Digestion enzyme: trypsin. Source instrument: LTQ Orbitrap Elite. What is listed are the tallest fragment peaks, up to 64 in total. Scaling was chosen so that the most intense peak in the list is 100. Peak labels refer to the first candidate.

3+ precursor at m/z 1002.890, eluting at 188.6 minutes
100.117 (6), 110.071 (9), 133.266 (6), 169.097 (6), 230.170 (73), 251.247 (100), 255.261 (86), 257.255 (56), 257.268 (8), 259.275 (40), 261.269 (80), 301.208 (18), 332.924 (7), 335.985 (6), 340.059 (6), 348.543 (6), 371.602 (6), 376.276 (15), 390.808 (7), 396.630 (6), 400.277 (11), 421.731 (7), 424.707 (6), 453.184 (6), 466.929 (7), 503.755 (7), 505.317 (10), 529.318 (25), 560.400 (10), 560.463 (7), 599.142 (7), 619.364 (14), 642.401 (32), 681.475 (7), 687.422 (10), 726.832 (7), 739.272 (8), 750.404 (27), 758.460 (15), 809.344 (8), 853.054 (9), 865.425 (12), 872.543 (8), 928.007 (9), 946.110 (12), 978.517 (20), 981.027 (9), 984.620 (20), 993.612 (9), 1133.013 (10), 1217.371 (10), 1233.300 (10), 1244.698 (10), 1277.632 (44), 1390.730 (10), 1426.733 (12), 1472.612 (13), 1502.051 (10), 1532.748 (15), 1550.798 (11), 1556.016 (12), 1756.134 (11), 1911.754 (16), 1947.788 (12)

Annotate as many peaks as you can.
y1 +K[+229.1629]: 376.276
y2 +E: 505.317
y3 +N: 619.364
y4 +M: 750.404
y5 +D: 865.425
y6 +L: 978.517
y10: 1277.632
y11 +I: 1390.730
b1 +[+229.1629]-A: 301.208
b2 +V: 400.277
b3 +E: 529.318
b4 +L: 642.401
b8^2: 687.422
y5-NH3^2: 424.707
cleaved tag: 230.170

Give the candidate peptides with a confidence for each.
[+229.1629]-AVELLNK[+229.1629]FENIGGANLDMNEK[+229.1629]
How sure: 99%